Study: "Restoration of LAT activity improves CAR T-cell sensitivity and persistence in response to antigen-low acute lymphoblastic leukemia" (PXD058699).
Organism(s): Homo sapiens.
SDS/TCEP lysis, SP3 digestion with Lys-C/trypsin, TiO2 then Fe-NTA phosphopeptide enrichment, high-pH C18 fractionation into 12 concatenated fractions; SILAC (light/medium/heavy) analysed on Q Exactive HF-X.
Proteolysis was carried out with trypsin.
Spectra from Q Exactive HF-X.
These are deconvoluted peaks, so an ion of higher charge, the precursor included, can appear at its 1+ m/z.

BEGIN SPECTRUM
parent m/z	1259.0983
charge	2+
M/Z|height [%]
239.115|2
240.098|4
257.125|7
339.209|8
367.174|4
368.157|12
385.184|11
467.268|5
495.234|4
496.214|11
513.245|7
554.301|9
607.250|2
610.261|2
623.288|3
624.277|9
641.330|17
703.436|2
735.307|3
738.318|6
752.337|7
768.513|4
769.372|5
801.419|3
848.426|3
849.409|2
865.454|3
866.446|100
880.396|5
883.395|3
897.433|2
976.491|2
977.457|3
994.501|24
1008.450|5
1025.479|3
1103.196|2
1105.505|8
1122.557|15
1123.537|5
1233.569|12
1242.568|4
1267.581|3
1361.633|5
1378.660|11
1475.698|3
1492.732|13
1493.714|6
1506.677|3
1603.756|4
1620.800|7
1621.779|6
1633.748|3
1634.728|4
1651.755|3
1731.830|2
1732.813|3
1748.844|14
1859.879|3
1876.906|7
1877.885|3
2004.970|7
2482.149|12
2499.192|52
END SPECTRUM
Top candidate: QQQQQQQQNQQQQPQSSQGTR[Label:13C(6)]
Match confidence: 0.99
PTMs: a heavy SILAC label on R21; Formula: C91[13C]6H159N39O40; Calculated mass: 2516.1808 Da; Cleavages seen: 15 of 20; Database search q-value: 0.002; Protein: MYND-type zinc finger-containing chromatin reader ZMYND8 (ZMYND8, Q9ULU4); Organism: Homo sapiens; Order not fixed by the main ion series: N9-Q10, P14-Q15, G19-R21
Matched peaks: {"y3": 339.209, "y4": 467.268, "y5": 554.301, "y6": 641.330, "y8": 866.446, "y9": 994.501, "y10": 1122.557, "y13": 1492.732, "y14": 1620.800, "y15": 1748.844, "y16": 1876.906, "y17": 2004.970, "b2": 257.125, "b3": 385.184, "b4": 513.245, "b6": 769.372, "b7": 897.433, "b8": 1025.479, "b10": 1267.581, "b13": 1651.755, "y8-H2O": 848.426, "y8-NH3": 849.409, "y9-H2O": 976.491, "y13-NH3": 1475.698, "y14-NH3": 1603.756, "y15-NH3": 1731.830, "y16-NH3": 1859.879, "b2-H2O": 239.115, "b2-NH3": 240.098, "b3-H2O": 367.174, "b3-NH3": 368.157, "b4-H2O": 495.234, "b4-NH3": 496.214, "b5-H2O": 623.288, "b5-NH3": 624.277, "b6-NH3": 752.337, "b7-NH3": 880.396, "b8-NH3": 1008.450, "b12-NH3": 1506.677, "b13-H2O": 1633.748, "b13-NH3": 1634.728}